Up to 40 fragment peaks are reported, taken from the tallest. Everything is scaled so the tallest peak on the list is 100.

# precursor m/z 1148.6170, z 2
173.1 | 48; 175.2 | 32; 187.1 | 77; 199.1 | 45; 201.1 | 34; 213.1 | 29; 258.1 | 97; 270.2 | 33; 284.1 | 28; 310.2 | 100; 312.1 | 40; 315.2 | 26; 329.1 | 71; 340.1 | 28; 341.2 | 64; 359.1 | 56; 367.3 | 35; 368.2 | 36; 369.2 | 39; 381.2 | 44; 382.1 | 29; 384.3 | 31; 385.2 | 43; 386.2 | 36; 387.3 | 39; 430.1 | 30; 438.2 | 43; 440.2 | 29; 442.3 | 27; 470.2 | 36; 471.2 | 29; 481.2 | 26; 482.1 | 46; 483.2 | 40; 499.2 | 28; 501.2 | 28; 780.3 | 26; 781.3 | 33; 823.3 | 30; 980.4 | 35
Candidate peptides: {"ASGLEVSENAIRDGIASAILPGR": 0.60, "something else": 0.40}
Observed mass: 2295.219 Da
Peak assignments:
173.1 | 48 <?>; 175.2 | 32 <y1>; 187.1 | 77 <?>; 199.1 | 45 <?>; 201.1 | 34 <?>; 213.1 | 29 <?>; 258.1 | 97 <?>; 270.2 | 33 <?>; 284.1 | 28 <?>; 310.2 | 100 <?>; 312.1 | 40 <?>; 315.2 | 26 <?>; 329.1 | 71 <y3 or b4>; 340.1 | 28 <?>; 341.2 | 64 <?>; 359.1 | 56 <?>; 367.3 | 35 <?>; 368.2 | 36 <?>; 369.2 | 39 <?>; 381.2 | 44 <?>; 382.1 | 29 <?>; 384.3 | 31 <?>; 385.2 | 43 <?>; 386.2 | 36 <?>; 387.3 | 39 <?>; 430.1 | 30 <a5>; 438.2 | 43 <?>; 440.2 | 29 <b5-H2O>; 442.3 | 27 <y4>; 470.2 | 36 <?>; 471.2 | 29 <?>; 481.2 | 26 <?>; 482.1 | 46 <?>; 483.2 | 40 <?>; 499.2 | 28 <?>; 501.2 | 28 <?>; 780.3 | 26 <?>; 781.3 | 33 <?>; 823.3 | 30 <?>; 980.4 | 35 <?>

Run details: The biological material was derived from Escherichia coli. Conditions of this sample: material: cells. Peptides were produced with trypsin as the protease. The mass spectrometer used for acquisition was Orbitrap Fusion Lumos. The fragment scans are low resolution (about ±0.5 m/z).